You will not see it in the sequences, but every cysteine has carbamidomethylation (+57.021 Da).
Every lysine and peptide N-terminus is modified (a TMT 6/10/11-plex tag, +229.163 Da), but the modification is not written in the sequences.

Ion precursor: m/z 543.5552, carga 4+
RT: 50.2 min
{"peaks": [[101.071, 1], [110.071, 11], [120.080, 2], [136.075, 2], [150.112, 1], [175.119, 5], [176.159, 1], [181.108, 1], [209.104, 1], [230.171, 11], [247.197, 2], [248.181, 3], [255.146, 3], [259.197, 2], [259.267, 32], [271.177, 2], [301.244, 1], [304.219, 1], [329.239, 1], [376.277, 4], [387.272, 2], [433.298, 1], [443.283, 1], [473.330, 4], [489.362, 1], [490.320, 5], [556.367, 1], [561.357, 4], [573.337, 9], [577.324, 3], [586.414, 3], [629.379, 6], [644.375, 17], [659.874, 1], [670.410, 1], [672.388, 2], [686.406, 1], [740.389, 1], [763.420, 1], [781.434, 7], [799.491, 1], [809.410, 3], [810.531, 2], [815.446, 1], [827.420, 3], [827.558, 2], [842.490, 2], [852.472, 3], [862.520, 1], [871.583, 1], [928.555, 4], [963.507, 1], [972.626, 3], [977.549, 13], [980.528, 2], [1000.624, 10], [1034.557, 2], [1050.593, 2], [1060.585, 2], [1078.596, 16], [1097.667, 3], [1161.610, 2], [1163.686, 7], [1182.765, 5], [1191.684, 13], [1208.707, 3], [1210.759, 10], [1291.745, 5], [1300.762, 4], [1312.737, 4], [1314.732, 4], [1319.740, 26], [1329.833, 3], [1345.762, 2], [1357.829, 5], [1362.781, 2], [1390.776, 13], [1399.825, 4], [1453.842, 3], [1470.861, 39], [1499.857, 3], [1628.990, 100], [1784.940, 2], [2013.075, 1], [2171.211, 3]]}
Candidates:
1. GW(diox)KDTIQAHAGEVLR [0.90]
Modifications: dioxidation on W2
Chemical formula: C90[13C]8H157N25[15N]2O28
Mass error: +0.8 ppm
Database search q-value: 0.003
Protein match: Laccase (cotA, P07788)
Location: 462-476
Taxon: Bacillus subtilis
Order taken from the database: G1-K3, G11-E12, V13-L14
Peak annotations: {"175.119": "y1", "387.272": "y3", "573.337": "y5", "644.375": "y6", "781.434": "y7", "852.472": "y8", "980.528": "y9", "862.520": "b3", "977.549": "b4", "1078.596": "b5", "1191.684": "b6", "1319.740": "b7", "1390.776": "b8", "1784.940": "b12", "271.177": "y2-NH3", "763.420": "y7-H2O", "963.507": "y9-NH3", "1060.585": "b5-H2O", "259.197": "a1", "1163.686": "a6", "1291.745": "a7", "1362.781": "a8", "2171.211": "precursor", "101.071": "imm(Q)", "110.071": "imm(H)", "230.171": "intact tag"}

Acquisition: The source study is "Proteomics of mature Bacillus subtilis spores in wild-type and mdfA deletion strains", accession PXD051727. The sample originates from Bacillus subtilis PY79. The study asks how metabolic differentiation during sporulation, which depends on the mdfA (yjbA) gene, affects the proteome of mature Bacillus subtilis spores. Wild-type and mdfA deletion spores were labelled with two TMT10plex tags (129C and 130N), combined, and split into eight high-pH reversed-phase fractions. Sample conditions: strain: PY79; material: mature spores; extract: high pH reversed-phase peptide fraction; fraction: 6. Digestion was done with trypsin. The spectra were recorded on Orbitrap Fusion.